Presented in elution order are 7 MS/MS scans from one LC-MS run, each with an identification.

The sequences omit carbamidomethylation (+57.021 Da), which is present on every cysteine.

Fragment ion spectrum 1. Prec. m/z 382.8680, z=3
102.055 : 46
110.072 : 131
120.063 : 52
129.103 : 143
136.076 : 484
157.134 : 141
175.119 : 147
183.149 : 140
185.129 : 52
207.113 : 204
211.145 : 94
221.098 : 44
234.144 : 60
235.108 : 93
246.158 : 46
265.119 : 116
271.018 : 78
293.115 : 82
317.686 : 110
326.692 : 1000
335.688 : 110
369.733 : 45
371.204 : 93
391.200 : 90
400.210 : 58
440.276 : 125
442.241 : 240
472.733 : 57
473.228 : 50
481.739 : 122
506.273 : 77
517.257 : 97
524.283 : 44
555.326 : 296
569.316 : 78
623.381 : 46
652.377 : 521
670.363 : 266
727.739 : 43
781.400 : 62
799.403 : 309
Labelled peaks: 175.119 (y1), 440.276 (y3), 569.316 (y4), 670.363 (y5), 335.688 (y5(2+)), 799.403 (y6), 400.210 (y6(2+)), 481.739 (y7(2+)), 517.257 (y8(2+)), 185.129 (b2), 781.400 (y6-18), 391.200 (y6-18(2+)), 472.733 (y7-18(2+)), 473.228 (y7-17(2+)), 157.134 (a2), 102.055 (immonium E), 110.072 (immonium H), 136.076 (immonium Y)
Sequences that fit:
1. LAYETEHKR [confident, 99%]
Bonds covered: 7 of 8 | Observed mass: 1145.582 Da

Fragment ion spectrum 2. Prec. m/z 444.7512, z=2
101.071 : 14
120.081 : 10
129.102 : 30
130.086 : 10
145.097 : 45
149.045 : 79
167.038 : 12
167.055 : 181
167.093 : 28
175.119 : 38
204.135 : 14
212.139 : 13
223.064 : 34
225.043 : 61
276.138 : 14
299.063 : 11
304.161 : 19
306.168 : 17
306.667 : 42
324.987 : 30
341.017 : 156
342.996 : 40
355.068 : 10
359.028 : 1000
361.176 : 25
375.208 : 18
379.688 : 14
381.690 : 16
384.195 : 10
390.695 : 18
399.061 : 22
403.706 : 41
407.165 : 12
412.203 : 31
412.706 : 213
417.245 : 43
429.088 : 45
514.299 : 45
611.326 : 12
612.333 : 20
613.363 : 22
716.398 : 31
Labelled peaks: 204.135 (y2), 417.245 (y4), 514.299 (y5), 613.363 (y6), 276.138 (b2), 375.208 (b3), 129.102 (y1-18), 130.086 (y1-17), 212.139 (b2-64)
Sequences that fit:
1. M[Oxidation]KVPNVGK [probable, 90%]
Bonds covered: 4 of 7 | Observed mass: 887.488 Da

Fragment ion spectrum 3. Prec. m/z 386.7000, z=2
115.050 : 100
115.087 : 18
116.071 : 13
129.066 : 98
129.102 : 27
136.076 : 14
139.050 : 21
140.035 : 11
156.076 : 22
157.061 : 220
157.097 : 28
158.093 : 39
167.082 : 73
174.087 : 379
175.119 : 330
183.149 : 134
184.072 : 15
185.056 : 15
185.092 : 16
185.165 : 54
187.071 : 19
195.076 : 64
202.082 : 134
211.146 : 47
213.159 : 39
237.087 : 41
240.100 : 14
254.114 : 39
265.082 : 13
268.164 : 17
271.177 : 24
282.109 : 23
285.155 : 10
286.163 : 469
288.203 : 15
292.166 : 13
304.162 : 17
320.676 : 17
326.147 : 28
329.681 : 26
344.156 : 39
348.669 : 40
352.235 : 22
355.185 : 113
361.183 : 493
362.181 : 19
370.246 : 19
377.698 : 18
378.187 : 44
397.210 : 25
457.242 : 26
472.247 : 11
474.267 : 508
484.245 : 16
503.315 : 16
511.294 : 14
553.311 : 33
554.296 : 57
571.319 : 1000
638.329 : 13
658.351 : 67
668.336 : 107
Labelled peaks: 175.119 (y1), 304.162 (y2), 361.183 (y3), 474.267 (y4), 571.319 (y5), 286.163 (y5(2+)), 658.351 (y6), 329.681 (y6(2+)), 202.082 (b2), 158.093 (y1-17), 344.156 (y3-17), 457.242 (y4-17), 553.311 (y5-18), 554.296 (y5-17), 320.676 (y6-18(2+)), 184.072 (b2-18), 185.056 (b2-17), 282.109 (b3-17), 174.087 (a2), 377.698 (parent-18(2+)), 378.187 (parent-17(2+)), 157.097 (int(SP-28)), 167.082 (int(SP-18)), 183.149 (int(PL-28)), 185.092 (int(SP)), 187.071 (int(GE)), 211.146 (int(PL)), 268.164 (int(PLG)), 397.210 (int(PLGE))
Sequences that fit:
1. NSPLGER [confident, 99%]
Bonds covered: 6 of 6 | Observed mass: 771.385 Da

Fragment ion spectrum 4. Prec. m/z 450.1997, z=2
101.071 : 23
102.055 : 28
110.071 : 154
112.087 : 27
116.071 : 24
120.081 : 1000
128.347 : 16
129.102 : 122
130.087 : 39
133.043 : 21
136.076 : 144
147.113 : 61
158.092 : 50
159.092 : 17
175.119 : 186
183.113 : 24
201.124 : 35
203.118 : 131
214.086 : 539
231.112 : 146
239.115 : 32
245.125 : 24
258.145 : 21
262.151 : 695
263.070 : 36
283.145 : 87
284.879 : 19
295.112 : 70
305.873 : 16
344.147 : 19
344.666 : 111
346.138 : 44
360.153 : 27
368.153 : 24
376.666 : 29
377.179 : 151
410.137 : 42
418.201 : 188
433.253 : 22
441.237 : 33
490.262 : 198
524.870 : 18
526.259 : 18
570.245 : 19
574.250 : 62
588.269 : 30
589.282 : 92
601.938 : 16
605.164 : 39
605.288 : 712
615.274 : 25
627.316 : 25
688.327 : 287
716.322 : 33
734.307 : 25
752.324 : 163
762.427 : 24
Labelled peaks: 175.119 (y1), 262.151 (y2), 377.179 (y3), 490.262 (y4), 605.288 (y5), 752.324 (y6), 376.666 (y6(2+)), 295.112 (b2), 410.137 (b3), 158.092 (y1-17), 245.125 (y2-17), 360.153 (y3-17), 688.327 (y6-64), 734.307 (y6-18), 344.666 (y6-64(2+)), 368.153 (y6-17(2+)), 231.112 (b2-64), 346.138 (b3-64), 574.250 (b5-64), 418.201 (parent-64(2+)), 263.070 (int(M[Oxidation]D)), 344.147 (int(DID)), 112.087 (immonium R-17), 120.081 (immonium F)
Sequences that fit:
1. FM[Oxidation]DIDSR [confident, 99%]
Bonds covered: 6 of 6 | Observed mass: 898.385 Da

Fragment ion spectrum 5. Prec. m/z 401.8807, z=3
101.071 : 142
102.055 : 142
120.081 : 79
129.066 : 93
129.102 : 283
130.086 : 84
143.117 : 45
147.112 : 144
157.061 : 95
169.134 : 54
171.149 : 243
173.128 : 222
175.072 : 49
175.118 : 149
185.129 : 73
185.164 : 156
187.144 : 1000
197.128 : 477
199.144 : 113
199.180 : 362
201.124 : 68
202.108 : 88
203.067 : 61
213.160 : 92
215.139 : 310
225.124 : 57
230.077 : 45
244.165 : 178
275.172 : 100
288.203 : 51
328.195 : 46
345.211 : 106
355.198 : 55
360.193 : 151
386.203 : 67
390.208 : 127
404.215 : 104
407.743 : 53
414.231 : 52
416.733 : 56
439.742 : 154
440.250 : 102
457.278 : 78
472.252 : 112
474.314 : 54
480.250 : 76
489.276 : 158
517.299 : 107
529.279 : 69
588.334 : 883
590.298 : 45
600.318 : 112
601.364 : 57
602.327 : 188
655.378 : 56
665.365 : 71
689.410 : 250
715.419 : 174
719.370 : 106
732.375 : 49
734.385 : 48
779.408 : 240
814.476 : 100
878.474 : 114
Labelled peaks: 147.112 (y1), 244.165 (y2), 719.370 (y6), 360.193 (y6(2+)), 416.733 (y7(2+)), 129.102 (y1-18), 130.086 (y1-17), 355.198 (y3-18), 655.378 (y6-64), 472.252 (y8-18(2+)), 529.279 (y9-17(2+)), 225.124 (b2-18), 102.055 (a1), 215.139 (a2)
Sequences that fit:
1. EIEIAM[Oxidation]KEPK [probable, 90%]
Bonds covered: 4 of 9 | Observed mass: 1202.620 Da

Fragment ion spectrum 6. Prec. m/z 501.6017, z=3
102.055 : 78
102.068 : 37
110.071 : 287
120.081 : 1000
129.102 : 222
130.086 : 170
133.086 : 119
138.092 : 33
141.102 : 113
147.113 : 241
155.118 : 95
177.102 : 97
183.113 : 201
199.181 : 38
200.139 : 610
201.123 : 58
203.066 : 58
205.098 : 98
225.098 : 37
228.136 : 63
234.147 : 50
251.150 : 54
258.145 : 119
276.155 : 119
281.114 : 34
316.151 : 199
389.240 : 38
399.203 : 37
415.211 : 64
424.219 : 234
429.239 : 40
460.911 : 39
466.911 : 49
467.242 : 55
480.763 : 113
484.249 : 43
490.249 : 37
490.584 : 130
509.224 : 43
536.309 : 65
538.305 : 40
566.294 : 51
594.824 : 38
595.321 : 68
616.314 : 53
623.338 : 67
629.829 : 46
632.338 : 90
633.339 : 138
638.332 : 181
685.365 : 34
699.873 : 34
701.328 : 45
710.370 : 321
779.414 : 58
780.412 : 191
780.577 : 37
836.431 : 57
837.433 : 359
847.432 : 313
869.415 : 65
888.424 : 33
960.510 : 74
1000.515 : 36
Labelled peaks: 147.113 (y1), 276.155 (y2), 389.240 (y3), 536.309 (y4), 623.338 (y5), 710.370 (y6), 847.432 (y7), 424.219 (y7(2+)), 960.510 (y8), 480.763 (y8(2+)), 594.824 (y10(2+)), 638.332 (y11(2+)), 228.136 (b2), 484.249 (b9(2+)), 129.102 (y1-18), 130.086 (y1-17), 258.145 (y2-18), 415.211 (y7-18(2+)), 629.829 (y11-17(2+)), 200.139 (a2), 183.113 (int(LS-18)), 201.123 (int(LS)), 203.066 (int(SD)), 225.098 (int(HS)), 251.150 (int(IH)), 316.151 (int(LSD)), 102.055 (immonium E), 110.071 (immonium H), 120.081 (immonium F)
Sequences that fit:
1. NLSDLIHSSFLEK [confident, 99%]
Bonds covered: 10 of 12 | Observed mass: 1501.783 Da

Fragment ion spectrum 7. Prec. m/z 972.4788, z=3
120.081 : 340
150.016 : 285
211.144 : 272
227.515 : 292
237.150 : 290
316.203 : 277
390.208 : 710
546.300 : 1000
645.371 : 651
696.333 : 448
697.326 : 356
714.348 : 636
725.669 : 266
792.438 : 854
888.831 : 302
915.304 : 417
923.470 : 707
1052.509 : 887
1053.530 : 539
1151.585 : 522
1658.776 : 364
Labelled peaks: 390.208 (y4), 546.300 (y6), 645.371 (y7), 792.438 (y8), 923.470 (y9), 1052.509 (y10), 1151.585 (y11), 1658.776 (y16), 714.348 (b8), 696.333 (b8-18), 697.326 (b8-17), 1053.530 (b11-18), 120.081 (immonium F)
Sequences that fit:
1. ATAGEANVPFLSVSGSEFVEMFVGVGASR [probable, 90%]
Bonds covered: 9 of 28 | Observed mass: 2914.415 Da

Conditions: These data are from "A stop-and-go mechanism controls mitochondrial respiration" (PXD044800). Biological source: Saccharomyces cerevisiae. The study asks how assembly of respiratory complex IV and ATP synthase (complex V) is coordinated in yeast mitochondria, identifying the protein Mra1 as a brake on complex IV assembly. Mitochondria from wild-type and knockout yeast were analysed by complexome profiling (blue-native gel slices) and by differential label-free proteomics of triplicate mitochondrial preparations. Sample details: material: mitochondria. The proteins had been digested by trypsin. The mass spectrometer was Orbitrap Exploris 480.